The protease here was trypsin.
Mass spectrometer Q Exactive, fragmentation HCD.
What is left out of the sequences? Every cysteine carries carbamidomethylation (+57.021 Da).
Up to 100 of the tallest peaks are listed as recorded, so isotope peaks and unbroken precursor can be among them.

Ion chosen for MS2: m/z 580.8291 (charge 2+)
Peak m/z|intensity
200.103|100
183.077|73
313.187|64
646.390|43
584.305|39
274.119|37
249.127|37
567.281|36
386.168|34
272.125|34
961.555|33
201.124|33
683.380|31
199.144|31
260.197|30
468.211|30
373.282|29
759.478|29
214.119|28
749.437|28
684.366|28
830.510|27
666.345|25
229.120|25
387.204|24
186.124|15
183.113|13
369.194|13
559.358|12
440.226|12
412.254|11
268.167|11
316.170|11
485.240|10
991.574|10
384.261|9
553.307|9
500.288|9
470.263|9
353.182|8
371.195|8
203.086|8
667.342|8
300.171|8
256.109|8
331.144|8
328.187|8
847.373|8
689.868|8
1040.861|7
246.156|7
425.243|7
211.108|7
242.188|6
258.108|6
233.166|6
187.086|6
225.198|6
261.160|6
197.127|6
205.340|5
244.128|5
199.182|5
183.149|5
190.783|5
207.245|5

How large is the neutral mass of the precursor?
Mass (neutral) 1159.644 Da, computed as (m/z − 1.00728) × 2.

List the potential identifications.
AQMALSWLLK [secure, 99%]

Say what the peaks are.
260.20 (y2); 373.28 (y3); 559.36 (y4); 646.39 (y5); 759.48 (y6); 830.51 (y7); 961.56 (y8); 200.10 (b2); 331.14 (b3); 242.19 (y2-H2O); 183.08 (b2-NH3); 316.17 (int MAL); 369.19 (int LSW-H2O); 387.20 (int LSW); 500.29 (int LSWL)

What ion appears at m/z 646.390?
The peak at m/z 646.390 is the ion y5, which here means the last 5 residues (SWLLK), charge 1+.